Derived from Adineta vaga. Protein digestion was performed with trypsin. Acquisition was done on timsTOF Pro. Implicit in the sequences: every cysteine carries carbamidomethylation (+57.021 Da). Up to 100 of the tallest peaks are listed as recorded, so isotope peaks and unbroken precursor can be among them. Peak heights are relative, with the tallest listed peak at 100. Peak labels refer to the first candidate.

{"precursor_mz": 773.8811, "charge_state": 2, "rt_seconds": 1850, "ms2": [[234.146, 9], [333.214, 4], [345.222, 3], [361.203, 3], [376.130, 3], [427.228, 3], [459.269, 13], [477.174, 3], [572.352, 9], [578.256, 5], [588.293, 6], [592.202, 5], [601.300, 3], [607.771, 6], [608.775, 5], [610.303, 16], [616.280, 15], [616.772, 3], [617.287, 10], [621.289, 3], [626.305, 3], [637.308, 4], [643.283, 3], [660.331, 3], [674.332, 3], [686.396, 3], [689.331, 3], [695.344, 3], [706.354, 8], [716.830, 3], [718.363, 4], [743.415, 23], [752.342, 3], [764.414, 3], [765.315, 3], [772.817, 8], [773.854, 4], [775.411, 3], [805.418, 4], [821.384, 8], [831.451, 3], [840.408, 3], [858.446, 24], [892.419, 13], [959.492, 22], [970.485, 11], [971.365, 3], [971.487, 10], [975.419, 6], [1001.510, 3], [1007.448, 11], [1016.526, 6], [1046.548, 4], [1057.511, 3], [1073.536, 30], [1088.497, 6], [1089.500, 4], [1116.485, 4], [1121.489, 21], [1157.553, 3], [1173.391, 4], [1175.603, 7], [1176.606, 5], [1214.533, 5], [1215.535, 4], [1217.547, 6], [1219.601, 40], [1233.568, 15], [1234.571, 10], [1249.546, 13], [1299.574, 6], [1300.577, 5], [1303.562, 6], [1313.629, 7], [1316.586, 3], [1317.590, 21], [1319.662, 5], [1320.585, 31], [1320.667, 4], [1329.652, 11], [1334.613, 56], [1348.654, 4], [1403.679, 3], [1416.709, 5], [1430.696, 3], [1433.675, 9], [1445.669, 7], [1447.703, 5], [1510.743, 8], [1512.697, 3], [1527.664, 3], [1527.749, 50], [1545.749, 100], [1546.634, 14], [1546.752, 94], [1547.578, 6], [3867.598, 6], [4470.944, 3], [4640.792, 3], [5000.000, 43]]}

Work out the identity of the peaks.
234.146 → y2 +SK
333.214 → y3 +V
706.354 → y6 +CNV
821.384 → y7 +D
892.419 → y8 +A
1007.448 → y9 +D
1121.489 → y10 +N
1249.546 → y11 +Q
1320.585 → y12 +A
1433.675 → y13 +L
1214.533 → b11
1313.629 → b12 +V
689.331 → y6-NH3
616.280 → y11-H2O(2+)
616.772 → y11-NH3(2+)
1303.562 → y12-NH3
1546.752 → prec
1215.535 → b11 13C

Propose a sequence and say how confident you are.
- LLAQNDADCNVVSK [very high]

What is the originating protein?
Ankyrin repeat domain-containing protein (EDS130_LOCUS11451, A0A814BZG3, Adineta ricciae), residues 57 to 70 (shared; other genes: 8).

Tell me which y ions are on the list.
y2, y3, y6, y7, y8, y9, y10, y11, y12 and y13.